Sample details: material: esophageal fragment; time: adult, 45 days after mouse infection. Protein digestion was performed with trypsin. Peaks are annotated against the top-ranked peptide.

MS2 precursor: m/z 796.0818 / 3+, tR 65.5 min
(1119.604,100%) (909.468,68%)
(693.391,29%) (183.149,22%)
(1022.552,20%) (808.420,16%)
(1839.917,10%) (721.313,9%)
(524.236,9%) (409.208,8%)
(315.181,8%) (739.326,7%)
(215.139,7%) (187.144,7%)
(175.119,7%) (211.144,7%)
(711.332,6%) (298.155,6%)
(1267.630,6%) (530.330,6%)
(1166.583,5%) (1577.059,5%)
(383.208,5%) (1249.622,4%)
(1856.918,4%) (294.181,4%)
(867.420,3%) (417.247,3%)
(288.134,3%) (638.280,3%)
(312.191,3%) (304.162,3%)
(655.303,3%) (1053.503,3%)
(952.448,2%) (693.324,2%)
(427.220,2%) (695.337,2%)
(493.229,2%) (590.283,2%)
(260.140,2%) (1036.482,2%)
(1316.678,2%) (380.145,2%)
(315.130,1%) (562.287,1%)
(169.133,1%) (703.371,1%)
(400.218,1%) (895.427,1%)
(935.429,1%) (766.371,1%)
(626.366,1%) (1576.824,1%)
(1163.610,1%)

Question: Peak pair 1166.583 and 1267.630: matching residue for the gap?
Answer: Between the peaks lies a gap of 101.047, matching threonine (T), for which the residue mass is 101.048.

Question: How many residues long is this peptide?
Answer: Length: 21 residues.

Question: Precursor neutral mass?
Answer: 2385.224 Da [(m/z − 1.00728) × 3].

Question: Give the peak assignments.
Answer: 175.119 = y1 | 304.162 = y2 | 417.247 = y3 | 530.330 = y4 | 693.391 = y5 | 808.420 = y6 | 909.468 = y7 | 1022.552 = y8 | 1119.604 = y9 | 215.139 = b2 | 626.366 = b5 | 1166.583 = b11 | 1267.630 = b12 | 1856.918 = b17 | 400.218 = y3-NH3 | 1316.678 = y12-H2O | 1839.917 = y17-H2O | 383.208 = b3-H2O | 1249.622 = b12-H2O | 187.144 = a2 | 183.149 = int(PI-CO) | 211.144 = int(PI) | 260.140 = int(TW-CO) | 288.134 = int(TW) | 294.181 = int(PPV) | 312.191 = int(TPI) | 315.181 = int(WK) | 380.145 = int(TDY) | 409.208 = int(PPVD) | 427.220 = int(PITD) | 493.229 = int(ITDY) | 524.236 = int(PPVDD) | 590.283 = int(PITDY) | 703.371 = int(PITDYL)

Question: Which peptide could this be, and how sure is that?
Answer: ITWKPPVDDGGTPITDYLIER
Conf.: confident, 99%

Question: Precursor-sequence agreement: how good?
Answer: The error is +0.8 ppm relative to the theoretical m/z of 796.0812.

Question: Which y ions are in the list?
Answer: y1, y2, y3, y4, y5, y6, y7, y8 and y9.